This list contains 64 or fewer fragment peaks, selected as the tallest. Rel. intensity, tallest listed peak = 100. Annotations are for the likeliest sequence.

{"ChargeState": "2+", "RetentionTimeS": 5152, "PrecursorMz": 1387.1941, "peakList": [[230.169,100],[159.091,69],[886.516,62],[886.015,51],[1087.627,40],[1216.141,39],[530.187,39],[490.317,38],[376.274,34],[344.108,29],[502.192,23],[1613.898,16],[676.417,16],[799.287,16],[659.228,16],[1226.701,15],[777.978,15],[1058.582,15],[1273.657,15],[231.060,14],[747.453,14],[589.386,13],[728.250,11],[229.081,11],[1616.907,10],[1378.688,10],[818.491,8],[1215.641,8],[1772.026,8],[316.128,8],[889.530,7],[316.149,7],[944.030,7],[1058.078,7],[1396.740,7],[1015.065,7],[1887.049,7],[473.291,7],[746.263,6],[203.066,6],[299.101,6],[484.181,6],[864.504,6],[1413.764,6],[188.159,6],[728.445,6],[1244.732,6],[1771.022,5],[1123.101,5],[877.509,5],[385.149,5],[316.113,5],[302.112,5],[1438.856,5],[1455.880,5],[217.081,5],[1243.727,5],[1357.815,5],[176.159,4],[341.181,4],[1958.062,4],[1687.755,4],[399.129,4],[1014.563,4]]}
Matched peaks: 376.274 -> y1 | 490.317 -> y2 | 589.386 -> y3 | 676.417 -> y4 | 747.453 -> y5 | 818.491 -> y6 | 889.530 -> y7 | 1087.627 -> y9 | 1243.727 -> y10 | 1455.880 -> y12 | 728.445 -> y12²⁺ | 777.978 -> y13²⁺ | 1771.022 -> y15 | 886.015 -> y15²⁺ | 1014.563 -> y18²⁺ | 1058.078 -> y19²⁺ | 1215.641 -> y21²⁺ | 229.081 -> b2 | 344.108 -> b3 | 530.187 -> b4 | 659.228 -> b5 | 746.263 -> b6 | 473.291 -> y2-NH3 | 1226.701 -> y10-NH3 | 1438.856 -> y12-NH3 | 877.509 -> y15-NH3²⁺ | 728.250 -> b6-H2O | 799.287 -> b7-H2O | 316.113 -> a3 | 502.192 -> a4 | 1378.688 -> prec-NH3²⁺ | 203.066 -> int DS | 217.081 -> int ES | 231.060 -> int DD | 302.112 -> int DW | 316.128 -> int WE | 316.149 -> int SEV | 341.181 -> int PTAA | 159.091 -> imm(W) | 230.169 -> cleaved tag | 886.516 -> y15²⁺ 13C | 1015.065 -> y18²⁺ 13C | 1058.582 -> y19²⁺ 13C | 1244.732 -> y10 13C | 1772.026 -> y15 13C
Possible sequences:
1) (+42.01)-ADDWESAADSEVVIRPTAAASVNK(+229.16): firm
PTMs: acetylation on the N-terminus and a TMT 6/10/11-plex tag on K24
Monoisotopic mass: 2772.3769 Da
Bonds covered: 17 of 23
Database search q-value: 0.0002
Species: Drosophila melanogaster

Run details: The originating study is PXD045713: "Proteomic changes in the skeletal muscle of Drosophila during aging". Species sampled: Drosophila melanogaster. The enzyme used for digestion was trypsin. Setup: Orbitrap Fusion, HCD.